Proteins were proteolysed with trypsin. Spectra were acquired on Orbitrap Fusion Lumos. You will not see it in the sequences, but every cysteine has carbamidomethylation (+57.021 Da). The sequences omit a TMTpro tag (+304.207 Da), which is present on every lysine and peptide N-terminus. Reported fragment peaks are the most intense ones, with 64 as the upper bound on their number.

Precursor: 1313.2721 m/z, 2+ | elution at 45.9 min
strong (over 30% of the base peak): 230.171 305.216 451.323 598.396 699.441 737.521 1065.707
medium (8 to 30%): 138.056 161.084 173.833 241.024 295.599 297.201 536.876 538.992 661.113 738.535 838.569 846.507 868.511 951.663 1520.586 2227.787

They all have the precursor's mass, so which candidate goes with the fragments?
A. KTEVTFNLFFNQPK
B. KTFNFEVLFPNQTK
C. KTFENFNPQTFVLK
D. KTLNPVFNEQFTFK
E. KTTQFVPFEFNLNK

Best fit: D
Matches (b and y ions) = 3 for A, 3 for B, 3 for C, 8 for D and 3 for E.

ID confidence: confident
Ions assigned: [(451.323, "y1"), (598.396, "y2"), (699.441, "y3"), (846.507, "y4"), (737.521, "b1"), (838.569, "b2"), (951.663, "b3"), (1065.707, "b4"), (305.216, "cleaved tag")]